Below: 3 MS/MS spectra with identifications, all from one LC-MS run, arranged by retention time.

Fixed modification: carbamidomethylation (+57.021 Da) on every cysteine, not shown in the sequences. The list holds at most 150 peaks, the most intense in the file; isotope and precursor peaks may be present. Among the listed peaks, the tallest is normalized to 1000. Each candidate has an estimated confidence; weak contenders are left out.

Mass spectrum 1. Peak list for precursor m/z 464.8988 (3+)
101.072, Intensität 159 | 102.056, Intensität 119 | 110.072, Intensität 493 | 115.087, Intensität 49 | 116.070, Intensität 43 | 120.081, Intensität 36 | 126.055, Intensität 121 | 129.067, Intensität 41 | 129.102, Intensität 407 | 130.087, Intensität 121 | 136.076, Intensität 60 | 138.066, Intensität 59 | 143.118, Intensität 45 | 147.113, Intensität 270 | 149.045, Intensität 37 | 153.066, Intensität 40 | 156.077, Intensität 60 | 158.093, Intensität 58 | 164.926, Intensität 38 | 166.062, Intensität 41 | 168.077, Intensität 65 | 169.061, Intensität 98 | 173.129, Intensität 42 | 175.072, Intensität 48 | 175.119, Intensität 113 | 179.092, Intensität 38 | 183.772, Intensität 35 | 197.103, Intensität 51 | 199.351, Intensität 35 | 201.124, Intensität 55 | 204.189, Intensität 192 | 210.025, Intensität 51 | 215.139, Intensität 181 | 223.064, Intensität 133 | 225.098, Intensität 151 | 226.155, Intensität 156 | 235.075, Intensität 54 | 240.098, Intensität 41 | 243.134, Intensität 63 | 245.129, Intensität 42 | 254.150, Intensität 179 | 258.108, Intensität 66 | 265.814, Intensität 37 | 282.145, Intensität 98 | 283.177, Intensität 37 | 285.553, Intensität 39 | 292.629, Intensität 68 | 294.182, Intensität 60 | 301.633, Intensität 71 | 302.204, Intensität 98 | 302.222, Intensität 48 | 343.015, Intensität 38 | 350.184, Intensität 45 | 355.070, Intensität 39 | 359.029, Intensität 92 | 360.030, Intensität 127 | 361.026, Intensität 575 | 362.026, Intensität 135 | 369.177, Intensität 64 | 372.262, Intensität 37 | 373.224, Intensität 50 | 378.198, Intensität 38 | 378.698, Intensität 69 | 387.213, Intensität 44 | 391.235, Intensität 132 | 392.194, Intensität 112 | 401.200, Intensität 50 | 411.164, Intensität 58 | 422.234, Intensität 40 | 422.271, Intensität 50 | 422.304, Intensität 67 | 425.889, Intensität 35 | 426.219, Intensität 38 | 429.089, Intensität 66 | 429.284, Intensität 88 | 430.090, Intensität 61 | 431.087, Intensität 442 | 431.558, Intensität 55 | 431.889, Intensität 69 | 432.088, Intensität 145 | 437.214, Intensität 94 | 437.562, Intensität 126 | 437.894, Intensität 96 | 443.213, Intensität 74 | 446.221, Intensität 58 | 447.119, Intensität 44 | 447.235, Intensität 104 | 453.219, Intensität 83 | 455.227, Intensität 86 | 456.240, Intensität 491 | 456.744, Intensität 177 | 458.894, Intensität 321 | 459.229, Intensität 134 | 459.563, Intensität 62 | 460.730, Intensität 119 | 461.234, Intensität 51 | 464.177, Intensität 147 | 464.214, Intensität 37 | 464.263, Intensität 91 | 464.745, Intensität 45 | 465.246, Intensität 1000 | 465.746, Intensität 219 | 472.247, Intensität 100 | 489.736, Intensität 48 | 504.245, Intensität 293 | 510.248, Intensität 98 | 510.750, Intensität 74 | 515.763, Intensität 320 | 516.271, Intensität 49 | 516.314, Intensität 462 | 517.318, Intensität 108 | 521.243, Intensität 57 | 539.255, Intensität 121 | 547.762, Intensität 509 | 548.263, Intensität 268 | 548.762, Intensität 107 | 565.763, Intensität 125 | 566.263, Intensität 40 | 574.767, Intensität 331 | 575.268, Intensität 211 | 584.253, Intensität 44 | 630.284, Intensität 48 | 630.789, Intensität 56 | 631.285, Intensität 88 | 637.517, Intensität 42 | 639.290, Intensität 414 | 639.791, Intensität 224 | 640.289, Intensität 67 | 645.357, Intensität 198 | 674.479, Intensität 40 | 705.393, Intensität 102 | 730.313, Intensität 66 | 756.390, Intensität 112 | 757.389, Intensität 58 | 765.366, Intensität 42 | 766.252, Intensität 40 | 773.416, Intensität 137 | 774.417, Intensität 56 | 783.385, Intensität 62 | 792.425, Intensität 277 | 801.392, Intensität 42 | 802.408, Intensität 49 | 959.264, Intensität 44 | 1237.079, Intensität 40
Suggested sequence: QGISSM(ox)QESGPKK (high, 99%)
Peak annotations: 147.11 y1, 372.26 y3, 429.28 y4, 516.31 y5, 645.36 y6, 773.42 y7, 387.21 y7^2+, 460.73 y8^2+, 504.25 y9^2+, 547.76 y10^2+, 129.10 y1-H2O, 130.09 y1-NH3, 756.39 y7-NH3, 378.70 y7-NH3^2+, 472.25 y9-CH4SO^2+, 515.76 y10-CH4SO^2+, 168.08 b2-H2O, 169.06 b2-NH3, 282.15 b3-NH3, 369.18 b4-NH3, 455.23 b5-H2O, 730.31 b7-H2O, 101.07 a1, 158.09 a2, 458.89 p-H2O^3+, 283.18 GPK internal, 102.06 E immonium, 459.23 p-H2O^3+ M+1, 459.56 p-H2O^3+ M+2, 461.23 y8^2+ M+1, 517.32 y5 M+1, 548.26 y10^2+ M+1, 548.76 y10^2+ M+2, 757.39 y7-NH3 M+1, 774.42 y7 M+1

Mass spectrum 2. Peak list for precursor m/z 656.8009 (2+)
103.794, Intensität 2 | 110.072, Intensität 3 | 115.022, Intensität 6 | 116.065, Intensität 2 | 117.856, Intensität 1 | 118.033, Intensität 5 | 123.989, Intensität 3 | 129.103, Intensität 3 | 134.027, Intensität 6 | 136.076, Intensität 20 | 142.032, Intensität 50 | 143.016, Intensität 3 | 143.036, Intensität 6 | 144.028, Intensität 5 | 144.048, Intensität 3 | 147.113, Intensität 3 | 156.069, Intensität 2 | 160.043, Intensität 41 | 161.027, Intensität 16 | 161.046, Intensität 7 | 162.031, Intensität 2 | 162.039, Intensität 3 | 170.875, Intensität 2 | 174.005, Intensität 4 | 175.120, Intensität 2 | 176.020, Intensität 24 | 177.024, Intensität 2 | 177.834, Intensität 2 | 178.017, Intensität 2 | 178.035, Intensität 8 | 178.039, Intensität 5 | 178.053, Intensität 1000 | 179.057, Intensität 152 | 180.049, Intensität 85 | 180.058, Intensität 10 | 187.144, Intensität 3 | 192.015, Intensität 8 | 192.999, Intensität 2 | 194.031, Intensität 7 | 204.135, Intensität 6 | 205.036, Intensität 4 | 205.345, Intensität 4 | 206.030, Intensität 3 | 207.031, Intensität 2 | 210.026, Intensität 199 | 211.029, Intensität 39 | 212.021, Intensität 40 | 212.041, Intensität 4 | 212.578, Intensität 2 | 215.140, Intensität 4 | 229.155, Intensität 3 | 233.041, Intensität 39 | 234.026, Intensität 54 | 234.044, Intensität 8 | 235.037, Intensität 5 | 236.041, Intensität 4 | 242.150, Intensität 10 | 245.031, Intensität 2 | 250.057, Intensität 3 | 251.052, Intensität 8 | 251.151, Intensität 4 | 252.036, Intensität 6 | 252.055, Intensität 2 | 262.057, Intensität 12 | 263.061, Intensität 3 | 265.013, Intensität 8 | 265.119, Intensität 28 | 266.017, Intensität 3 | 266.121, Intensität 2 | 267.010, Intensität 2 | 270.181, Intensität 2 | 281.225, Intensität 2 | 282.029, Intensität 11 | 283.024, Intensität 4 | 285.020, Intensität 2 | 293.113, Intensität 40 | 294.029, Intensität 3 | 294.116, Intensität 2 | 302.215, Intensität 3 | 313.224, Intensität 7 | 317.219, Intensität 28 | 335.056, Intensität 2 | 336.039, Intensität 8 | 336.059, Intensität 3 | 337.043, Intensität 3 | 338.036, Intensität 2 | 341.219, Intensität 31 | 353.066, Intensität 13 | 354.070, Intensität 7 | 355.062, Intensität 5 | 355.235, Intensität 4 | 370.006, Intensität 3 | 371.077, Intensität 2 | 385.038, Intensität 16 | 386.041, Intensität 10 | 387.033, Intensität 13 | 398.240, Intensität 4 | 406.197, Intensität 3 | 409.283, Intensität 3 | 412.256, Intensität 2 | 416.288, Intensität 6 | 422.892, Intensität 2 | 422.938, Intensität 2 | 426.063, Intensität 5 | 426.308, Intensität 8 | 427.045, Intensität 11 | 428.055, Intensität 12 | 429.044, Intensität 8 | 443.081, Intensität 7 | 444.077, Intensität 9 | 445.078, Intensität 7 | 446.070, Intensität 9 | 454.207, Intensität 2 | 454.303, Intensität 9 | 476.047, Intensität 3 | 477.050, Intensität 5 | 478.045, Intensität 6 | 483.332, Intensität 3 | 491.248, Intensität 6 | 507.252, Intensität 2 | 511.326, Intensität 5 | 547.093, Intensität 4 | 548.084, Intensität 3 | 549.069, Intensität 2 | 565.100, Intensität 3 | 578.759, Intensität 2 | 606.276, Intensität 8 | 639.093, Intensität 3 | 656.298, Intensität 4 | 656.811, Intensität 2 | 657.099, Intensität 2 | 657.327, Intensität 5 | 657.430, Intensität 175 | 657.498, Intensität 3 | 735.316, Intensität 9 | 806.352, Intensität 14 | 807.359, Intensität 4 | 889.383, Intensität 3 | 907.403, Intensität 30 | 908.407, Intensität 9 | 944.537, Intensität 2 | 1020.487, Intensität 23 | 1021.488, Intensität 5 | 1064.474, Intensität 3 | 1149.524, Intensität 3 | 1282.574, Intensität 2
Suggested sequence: YEITAEDSQEK (fairly high, 90%)
Peak annotations: 147.11 y1, 491.25 y4, 606.28 y5, 735.32 y6, 806.35 y7, 907.40 y8, 454.21 y8^2+, 1020.49 y9, 1149.52 y10, 293.11 b2, 406.20 b3, 507.25 b4, 129.10 y1-H2O, 889.38 y8-H2O, 265.12 a2, 136.08 Y immonium, 266.12 a2 M+1, 294.12 b2 M+1, 807.36 y7 M+1, 908.41 y8 M+1, 1021.49 y9 M+1

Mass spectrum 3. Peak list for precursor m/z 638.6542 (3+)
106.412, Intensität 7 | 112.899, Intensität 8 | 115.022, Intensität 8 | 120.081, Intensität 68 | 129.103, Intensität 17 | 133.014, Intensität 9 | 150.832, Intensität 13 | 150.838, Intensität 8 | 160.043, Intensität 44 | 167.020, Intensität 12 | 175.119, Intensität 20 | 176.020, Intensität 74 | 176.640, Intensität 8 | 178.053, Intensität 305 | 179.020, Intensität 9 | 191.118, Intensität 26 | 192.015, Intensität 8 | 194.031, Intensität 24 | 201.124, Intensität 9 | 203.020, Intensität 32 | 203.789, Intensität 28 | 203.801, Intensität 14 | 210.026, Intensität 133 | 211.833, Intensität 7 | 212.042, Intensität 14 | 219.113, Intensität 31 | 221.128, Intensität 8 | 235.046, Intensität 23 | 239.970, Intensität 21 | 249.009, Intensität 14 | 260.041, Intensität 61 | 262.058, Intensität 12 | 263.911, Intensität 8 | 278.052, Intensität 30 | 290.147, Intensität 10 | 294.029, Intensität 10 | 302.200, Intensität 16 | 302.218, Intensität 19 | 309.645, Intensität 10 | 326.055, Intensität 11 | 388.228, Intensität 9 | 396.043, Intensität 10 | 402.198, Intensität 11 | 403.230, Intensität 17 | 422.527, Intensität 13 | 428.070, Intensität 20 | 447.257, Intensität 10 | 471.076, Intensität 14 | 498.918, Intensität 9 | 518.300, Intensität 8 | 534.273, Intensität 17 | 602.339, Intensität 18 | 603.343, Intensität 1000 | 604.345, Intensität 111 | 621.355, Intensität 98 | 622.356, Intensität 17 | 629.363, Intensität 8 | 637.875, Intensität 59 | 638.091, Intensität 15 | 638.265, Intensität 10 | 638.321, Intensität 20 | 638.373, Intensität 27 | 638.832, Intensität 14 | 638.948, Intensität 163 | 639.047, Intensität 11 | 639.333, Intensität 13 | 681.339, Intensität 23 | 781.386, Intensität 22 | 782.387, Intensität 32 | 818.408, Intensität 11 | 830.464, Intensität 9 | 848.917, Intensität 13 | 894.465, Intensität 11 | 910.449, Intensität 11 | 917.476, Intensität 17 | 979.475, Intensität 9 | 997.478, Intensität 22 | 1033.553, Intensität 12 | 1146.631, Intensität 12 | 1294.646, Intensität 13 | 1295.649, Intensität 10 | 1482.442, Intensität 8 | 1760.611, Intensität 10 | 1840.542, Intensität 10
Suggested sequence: FAASKDPTVSQTFMLDR (fairly high, 90%)
Peak annotations: 175.12 y1, 403.23 y3, 534.27 y4, 681.34 y5, 782.39 y6, 910.45 y7, 997.48 y8, 1294.65 y11, 219.11 b2, 290.15 b3, 818.41 b8, 917.48 b9, 979.48 y8-H2O, 191.12 a2, 120.08 F immonium, 1295.65 y11 M+1

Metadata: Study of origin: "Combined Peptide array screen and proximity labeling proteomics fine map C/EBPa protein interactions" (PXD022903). Taxonomy: Homo sapiens. Sample conditions: strain: NB4; material: cells; extract: neutravidin pulldown of biotinylated proteins; method: BioID, label-free DDA, Q Exactive HF-X. enzyme=trypsin. Fragmented using HCD.